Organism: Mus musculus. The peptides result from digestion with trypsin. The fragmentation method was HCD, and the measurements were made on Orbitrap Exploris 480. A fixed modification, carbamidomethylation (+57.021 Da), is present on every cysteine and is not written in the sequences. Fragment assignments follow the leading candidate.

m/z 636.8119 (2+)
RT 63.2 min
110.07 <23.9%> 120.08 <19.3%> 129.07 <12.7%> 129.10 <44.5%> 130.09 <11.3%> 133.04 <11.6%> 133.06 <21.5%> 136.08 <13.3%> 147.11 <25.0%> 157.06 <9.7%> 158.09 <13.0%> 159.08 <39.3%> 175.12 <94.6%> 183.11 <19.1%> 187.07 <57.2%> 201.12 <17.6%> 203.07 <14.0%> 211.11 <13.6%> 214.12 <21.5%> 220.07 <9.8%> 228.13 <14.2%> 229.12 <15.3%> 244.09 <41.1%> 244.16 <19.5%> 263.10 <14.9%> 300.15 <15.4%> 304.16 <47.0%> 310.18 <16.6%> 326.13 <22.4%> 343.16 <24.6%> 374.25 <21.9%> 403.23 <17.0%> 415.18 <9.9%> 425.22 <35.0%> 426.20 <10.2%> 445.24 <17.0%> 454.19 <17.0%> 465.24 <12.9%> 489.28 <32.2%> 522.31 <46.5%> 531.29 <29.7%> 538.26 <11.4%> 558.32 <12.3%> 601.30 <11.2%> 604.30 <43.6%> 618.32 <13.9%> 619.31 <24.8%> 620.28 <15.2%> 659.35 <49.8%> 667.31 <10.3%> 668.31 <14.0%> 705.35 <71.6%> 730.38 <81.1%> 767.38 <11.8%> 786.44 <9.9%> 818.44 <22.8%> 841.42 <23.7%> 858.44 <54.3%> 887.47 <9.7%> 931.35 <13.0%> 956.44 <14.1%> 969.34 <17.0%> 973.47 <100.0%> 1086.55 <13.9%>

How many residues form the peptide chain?
A total of 11 residues.

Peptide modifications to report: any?
Yes. Modification entry: deamidation on N4.

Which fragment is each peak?
973.47 is y8, 175.12 is y1, 730.38 is y6, 187.07 is b2, 858.44 is y7, 659.35 is y5, 304.16 is y2, 244.09 is int(N[Deamidated]Q), 159.08 is a2, 531.29 is y4, 841.42 is y7-NH3, 201.12 is int(LN[Deamidated]-CO), 403.23 is y3, 300.15 is b3, 229.12 is int(LN[Deamidated]), 228.13 is int(QV), 956.44 is y8-NH3, 1086.55 is y9, 158.09 is y1-NH3, 415.18 is b4

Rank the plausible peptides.
DALN[Deamidated]QAQQVER
Confidence in the match: 99%
Alternatives: none close

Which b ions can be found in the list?
b2, b3 and b4.

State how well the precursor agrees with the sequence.
Error -1.1 ppm vs. calculated m/z 636.8126.

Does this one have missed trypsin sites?
Zero.

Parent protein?
CAP-Gly domain-containing linker protein 2 (Clip2, Q9Z0H8), residues 1000 to 1010; it is shared, with other genes numbering 1.